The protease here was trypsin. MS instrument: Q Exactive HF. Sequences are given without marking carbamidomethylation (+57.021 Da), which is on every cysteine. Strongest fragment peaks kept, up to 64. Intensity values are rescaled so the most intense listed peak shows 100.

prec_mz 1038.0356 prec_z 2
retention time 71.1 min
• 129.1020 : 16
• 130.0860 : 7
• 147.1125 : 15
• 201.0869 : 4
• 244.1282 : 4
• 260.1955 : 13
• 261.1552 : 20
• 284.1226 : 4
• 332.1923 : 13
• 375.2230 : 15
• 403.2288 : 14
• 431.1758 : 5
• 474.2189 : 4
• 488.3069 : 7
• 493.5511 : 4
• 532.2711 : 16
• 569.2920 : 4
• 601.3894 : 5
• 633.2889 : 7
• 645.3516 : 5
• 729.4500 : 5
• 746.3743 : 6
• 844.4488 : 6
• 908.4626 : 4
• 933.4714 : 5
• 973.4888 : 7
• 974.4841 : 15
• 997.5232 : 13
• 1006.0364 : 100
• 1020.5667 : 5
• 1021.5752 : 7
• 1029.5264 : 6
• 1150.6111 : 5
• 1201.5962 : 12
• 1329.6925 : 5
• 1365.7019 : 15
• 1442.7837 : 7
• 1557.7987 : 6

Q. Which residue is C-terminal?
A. Lysine, symbol K.

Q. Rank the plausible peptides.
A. KM[Oxidation]EIDLKDLEAQIEAANK, probability 0.99

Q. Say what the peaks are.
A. y1 147.1125; y2 261.1552; y3 332.1923; y4 403.2288; y5 532.2711; y6 645.3516; y8 844.4488; y9 973.4888; y11 1201.5962; y12 1329.6925; y13 1442.7837; y14 1557.7987; b5 633.2889; b6 746.3743; y1-H2O 129.1020; y1-NH3 130.0860; y2-NH3 244.1282; b5-CH4SO 569.2920; p-CH4SO(2+) 1006.0364; p-NH3(2+) 1029.5264

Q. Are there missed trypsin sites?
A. 2 found, after K1 and K7.

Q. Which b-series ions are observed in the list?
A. b5 and b6.